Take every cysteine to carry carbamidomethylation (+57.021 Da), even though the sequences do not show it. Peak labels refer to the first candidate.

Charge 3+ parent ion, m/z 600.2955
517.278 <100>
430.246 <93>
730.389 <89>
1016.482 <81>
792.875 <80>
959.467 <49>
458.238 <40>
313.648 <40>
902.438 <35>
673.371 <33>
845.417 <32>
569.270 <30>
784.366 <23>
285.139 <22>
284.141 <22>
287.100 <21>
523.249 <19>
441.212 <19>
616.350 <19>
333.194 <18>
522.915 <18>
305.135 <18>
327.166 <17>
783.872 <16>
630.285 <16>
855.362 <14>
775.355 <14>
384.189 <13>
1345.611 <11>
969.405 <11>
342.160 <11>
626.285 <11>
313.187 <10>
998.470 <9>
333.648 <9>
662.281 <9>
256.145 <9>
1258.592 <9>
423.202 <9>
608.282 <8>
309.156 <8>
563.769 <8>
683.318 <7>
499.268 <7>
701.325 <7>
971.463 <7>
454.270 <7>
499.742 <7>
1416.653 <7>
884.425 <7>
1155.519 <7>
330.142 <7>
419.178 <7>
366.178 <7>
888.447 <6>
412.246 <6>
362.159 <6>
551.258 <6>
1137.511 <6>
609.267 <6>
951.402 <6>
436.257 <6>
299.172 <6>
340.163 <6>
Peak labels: 333.194 [y2] | 430.246 [y3] | 517.278 [y4] | 616.350 [y5] | 673.371 [y6] | 730.389 [y7] | 845.417 [y8] | 902.438 [y9] | 959.467 [y10] | 1016.482 [y11] | 1258.592 [y14] | 1345.611 [y15] | 1416.653 [y16] | 792.875 [y18^2] | 454.270 [b5] | 499.268 [y4-18] | 884.425 [y9-18] | 998.470 [y11-18] | 499.742 [y11-18^2] | 563.769 [y12-18^2] | 783.872 [y18-18^2] | 784.366 [y18-17^2] | 436.257 [b5-18] | 256.145 [internal PW-28] | 284.141 [internal PW] | 287.100 [internal GGGN[+0.9840]] | 327.166 [internal PAAS] | 330.142 [internal SGGQ] | 384.189 [internal PAASG] | 441.212 [internal PAASGG]
Suggested sequence: TLPAASGGQGGGN[+0.9840]GGVSPWK
Est. probability: 99%
Modified residues: deamidation on N13
Molecular formula: C77H119N23O27
Mass error: +0.1 ppm
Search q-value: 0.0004
Protein: Propionyl-CoA carboxylase, alpha subunit (pccA, Q1DDA2)
Protein positions: 479-498
Species: Myxococcus xanthus
Order not shown by the fragments: T1-L2, P3-A4, G7-Q9, W19-K20

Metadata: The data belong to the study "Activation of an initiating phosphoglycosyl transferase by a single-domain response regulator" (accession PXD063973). This sample is of Myxococcus xanthus DK 1622 origin. The study asks how the phosphorylated single-domain response regulator EpsW activates exopolysaccharide biosynthesis in Myxococcus xanthus. It compares whole-cell proteomes of an epsW deletion mutant and wild type, and uses MiniTurbo proximity labelling (mTurbo-EpsW versus an sfGFP-mTurbo control) in wild type, difE and difD difG mutant backgrounds to find EpsW interaction partners. Recorded for this sample: strain: DK1622 background; material: cells. Digestion was done with trypsin. Measured on Orbitrap Exploris 480 (HCD).